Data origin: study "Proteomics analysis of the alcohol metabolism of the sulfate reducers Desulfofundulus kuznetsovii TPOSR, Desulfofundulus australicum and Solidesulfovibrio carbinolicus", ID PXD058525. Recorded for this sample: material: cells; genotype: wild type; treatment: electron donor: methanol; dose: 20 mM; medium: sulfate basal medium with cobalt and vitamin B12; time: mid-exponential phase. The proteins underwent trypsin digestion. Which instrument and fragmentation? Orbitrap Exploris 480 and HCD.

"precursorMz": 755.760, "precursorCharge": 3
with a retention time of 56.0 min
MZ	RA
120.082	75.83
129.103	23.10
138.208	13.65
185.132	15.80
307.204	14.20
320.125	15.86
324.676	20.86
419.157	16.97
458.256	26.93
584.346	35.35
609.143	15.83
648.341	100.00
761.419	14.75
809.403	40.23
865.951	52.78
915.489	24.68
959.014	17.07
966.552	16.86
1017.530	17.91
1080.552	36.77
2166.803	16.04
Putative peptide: KLSLPSVFSLLDGFIPLGSM(+15.99)K, probability 0.60 / none of these, probability 0.40
Peaks accounted for: 120.08 [imm. F] | 129.10 [y_1-H2O] | 320.13 [DGF internal] | 324.68 [y_6^2] | 648.34 [y_6] | 761.42 [y_7] | 1080.55 [y_10]